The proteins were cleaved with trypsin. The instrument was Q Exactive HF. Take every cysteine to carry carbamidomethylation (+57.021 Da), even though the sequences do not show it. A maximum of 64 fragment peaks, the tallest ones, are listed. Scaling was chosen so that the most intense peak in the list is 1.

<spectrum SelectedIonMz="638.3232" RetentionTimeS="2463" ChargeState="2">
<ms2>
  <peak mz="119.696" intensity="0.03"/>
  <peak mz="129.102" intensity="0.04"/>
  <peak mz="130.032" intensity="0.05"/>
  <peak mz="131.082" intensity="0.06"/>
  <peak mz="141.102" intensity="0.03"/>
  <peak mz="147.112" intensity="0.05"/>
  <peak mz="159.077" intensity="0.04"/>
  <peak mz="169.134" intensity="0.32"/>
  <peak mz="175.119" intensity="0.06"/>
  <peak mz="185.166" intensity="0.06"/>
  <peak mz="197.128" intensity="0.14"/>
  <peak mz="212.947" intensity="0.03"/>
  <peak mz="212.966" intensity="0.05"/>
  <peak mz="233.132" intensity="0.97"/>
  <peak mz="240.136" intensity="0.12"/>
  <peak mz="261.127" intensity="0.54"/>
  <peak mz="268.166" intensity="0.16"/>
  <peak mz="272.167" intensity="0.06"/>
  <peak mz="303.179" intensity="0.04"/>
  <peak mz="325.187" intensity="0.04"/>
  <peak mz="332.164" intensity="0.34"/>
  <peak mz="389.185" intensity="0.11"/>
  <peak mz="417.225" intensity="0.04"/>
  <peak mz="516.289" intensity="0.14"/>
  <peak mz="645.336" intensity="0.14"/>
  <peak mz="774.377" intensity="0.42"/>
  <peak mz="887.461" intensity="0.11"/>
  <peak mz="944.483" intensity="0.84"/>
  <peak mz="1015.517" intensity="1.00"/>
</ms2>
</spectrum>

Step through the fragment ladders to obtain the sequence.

The precursor m/z of 638.3232 at charge 2+ translates to a neutral mass of 1274.632 Da.

The y ladder begins at 19.018 (water plus a proton) and is read from the C-terminus:
y1 175.119: +156.101 = R
y 303.179: +128.060 = tentatively Q, or A + G, order unknown
y 417.225: +114.046 = N
y 516.289: +99.064 = V
y 645.336: +129.047 = E
y 774.377: +129.041 = E
y 887.461: +113.084 = L/I
y 944.483: +57.022 = G
y 1015.517: +71.034 = A
Last y ion to MH+: 260.12 = tentatively L/I + M(+15.99), or P + Y, order unknown

In the b series, reading runs from the N-terminus and begins at a proton (1.007):
b2 261.127: +260.120 = tentatively L/I + M(+15.99), or P + Y, order unknown
b3 332.164: +71.037 = A
b4 389.185: +57.021 = G

Putting the steps together: [gap 260.120]AGLEEVN[gap 128.060]R. This is not a full sequence. I and L are not distinguished.

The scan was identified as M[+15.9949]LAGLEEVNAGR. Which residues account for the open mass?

260.120 Da is M[+15.9949]L, whose residues add up to 260.119.
128.060 Da is AG, whose residues add up to 128.059.
The whole peptide comes to 1274.629 Da, against 1274.632 measured.

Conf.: very strong
Assignments:
y1: 175.119
b2-CH4SO: 197.128
a2: 233.132
b2: 261.127
b3-CH4SO: 268.166
y3: 303.179
b4-CH4SO: 325.187
b3: 332.164
b4: 389.185
y4: 417.225
y5: 516.289
y6: 645.336
y7: 774.377
y8: 887.461
y9: 944.483
y10: 1015.517